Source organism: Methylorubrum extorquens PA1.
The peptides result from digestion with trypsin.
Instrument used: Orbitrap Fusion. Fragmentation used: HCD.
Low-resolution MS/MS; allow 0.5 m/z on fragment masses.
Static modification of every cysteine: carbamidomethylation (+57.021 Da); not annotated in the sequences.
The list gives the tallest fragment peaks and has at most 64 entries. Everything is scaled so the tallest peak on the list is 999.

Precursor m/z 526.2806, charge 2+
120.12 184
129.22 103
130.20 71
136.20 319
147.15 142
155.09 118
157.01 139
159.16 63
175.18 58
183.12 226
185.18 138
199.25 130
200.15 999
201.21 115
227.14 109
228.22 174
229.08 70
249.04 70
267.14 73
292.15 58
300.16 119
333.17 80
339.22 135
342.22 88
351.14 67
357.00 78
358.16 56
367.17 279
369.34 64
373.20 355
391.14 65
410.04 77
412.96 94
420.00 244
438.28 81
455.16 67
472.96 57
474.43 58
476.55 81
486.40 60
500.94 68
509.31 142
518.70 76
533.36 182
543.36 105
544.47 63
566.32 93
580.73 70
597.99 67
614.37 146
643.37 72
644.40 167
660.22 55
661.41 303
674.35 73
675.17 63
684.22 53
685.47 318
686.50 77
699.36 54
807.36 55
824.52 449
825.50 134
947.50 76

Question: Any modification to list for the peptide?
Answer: None.

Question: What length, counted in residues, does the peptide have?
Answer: Its length is 8 residues.

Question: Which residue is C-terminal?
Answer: Lysine (K)

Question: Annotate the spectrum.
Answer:
147.15 → y1
333.17 → y2
533.36 → y4
661.41 → y5
824.52 → y6
412.96 → y6++
228.22 → b2
391.14 → b3
129.22 → y1-H2O
643.37 → y5-H2O
644.40 → y5-NH3
807.36 → y6-NH3
373.20 → b3-H2O
614.37 → b5-H2O
200.15 → a2
136.20 → imm. Y
159.16 → imm. W
825.50 → y6 isotope

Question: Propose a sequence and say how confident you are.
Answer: NLYQISWK
Confidence: near certain, 99%

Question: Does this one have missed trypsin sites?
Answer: It has none.

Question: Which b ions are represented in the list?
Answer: b2 and b3.